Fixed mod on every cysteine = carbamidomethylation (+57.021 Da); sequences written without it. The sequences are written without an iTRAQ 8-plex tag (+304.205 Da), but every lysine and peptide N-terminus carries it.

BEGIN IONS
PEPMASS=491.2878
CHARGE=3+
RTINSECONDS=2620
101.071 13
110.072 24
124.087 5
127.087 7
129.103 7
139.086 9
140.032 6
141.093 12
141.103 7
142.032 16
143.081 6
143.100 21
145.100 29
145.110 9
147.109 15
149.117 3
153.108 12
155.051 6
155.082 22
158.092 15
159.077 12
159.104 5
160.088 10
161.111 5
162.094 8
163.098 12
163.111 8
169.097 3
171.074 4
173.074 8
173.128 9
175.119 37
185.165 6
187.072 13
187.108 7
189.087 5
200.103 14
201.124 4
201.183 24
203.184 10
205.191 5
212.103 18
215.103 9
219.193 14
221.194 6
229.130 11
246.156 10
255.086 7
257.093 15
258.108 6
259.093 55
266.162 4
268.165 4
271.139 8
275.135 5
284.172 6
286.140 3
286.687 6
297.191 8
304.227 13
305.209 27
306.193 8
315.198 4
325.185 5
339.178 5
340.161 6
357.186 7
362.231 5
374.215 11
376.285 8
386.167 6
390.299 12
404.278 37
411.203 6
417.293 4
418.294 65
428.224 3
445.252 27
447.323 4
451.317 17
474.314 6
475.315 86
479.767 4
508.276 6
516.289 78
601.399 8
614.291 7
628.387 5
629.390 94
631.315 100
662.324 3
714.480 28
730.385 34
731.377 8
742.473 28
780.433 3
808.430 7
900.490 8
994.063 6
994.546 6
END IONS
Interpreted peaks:
y(1) 175.12
y(2) 246.16
y(3) 374.22
y(4) 445.25
y(5) 516.29
y(6) 631.32
y(7) 730.39
y(9) 900.49
b(1) 418.29
b(2) 475.32
b(4) 629.39
b(5) 742.47
y(1)-NH3 158.09
y(2)-NH3 229.13
y(3)-NH3 357.19
y(4)-NH3 428.22
y(6)-NH3 614.29
a(1) 390.30
a(2) 447.32
a(4) 601.40
a(5) 714.48
internal-GP-CO 127.09
internal-AA 143.08
internal-GP 155.08
internal-DA-CO 159.08
internal-DA 187.07
internal-VD-CO 187.11
internal-AQ 200.10
internal-GPG 212.10
internal-VD 215.10
internal-DAA 258.11
internal-PGL 268.17
internal-AAQ 271.14
internal-VDA 286.14
internal-GPGL 325.19
internal-DAAQ 386.17
imm(Q) 101.07
Top candidate: LGPGLVDAAQAR - 99%
Mass error: -3.1 ppm
Bonds covered: 11 of 11
Source protein: Amine oxidase [copper-containing] 3 (AOC3, Q16853)
Measured neutral mass: 1470.842 Da
Residues whose order the peaks leave open: none

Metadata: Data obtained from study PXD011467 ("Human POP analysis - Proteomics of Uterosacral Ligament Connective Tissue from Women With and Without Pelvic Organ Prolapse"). Sample source (organism): Homo sapiens. Recorded for this sample: material: uterosacral ligament connective tissue. Enzymatic digestion was performed using trypsin. These spectra were measured on Q Exactive.